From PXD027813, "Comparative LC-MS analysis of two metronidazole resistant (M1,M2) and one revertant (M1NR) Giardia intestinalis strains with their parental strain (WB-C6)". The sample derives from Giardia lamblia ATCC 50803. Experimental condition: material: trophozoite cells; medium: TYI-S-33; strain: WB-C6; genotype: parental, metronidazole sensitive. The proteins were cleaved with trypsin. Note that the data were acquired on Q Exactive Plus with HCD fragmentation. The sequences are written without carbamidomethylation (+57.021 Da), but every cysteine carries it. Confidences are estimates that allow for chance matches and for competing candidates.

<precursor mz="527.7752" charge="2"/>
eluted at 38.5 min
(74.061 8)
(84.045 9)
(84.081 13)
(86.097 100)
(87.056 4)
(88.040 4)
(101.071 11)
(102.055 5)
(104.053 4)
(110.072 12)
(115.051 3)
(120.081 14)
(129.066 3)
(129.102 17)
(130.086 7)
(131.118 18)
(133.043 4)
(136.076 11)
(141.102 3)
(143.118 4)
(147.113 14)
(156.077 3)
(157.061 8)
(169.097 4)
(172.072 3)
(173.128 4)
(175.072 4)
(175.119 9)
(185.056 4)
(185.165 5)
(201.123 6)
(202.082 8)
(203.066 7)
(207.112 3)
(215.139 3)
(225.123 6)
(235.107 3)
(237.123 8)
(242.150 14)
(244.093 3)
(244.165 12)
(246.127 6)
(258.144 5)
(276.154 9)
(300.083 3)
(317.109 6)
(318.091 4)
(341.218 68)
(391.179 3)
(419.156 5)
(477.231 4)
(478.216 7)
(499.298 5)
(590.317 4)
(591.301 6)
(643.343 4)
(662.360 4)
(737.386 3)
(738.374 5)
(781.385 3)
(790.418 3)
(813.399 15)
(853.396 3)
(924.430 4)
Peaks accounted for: y1 = 147.113; y2 = 244.165; y3 = 341.218; y7 = 813.399; b2 = 242.150; y1-H2O = 129.102; y1-NH3 = 130.086; y8-NH3 = 924.430; b2-NH3 = 225.123; int. QD = 244.093; immonium E-H2O = 84.045; immonium K-NH3 = 84.081; immonium L/I = 86.097; immonium D = 88.040; immonium Q = 101.071; immonium E = 102.055
Proposed sequence: LQDELDPPK [0.99]
Mods: none
Mass error: +1.5 ppm
Intensity explained: 53%
Backbone bonds with an ion: 4 of 8
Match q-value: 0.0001
Protein match: Kinase, NEK (GL50803_0016824, A8BFX3)
Protein's organism: Giardia intestinalis
Neutral mass: 1053.536 Da
Order taken from the database: L1-Q2, D3-D6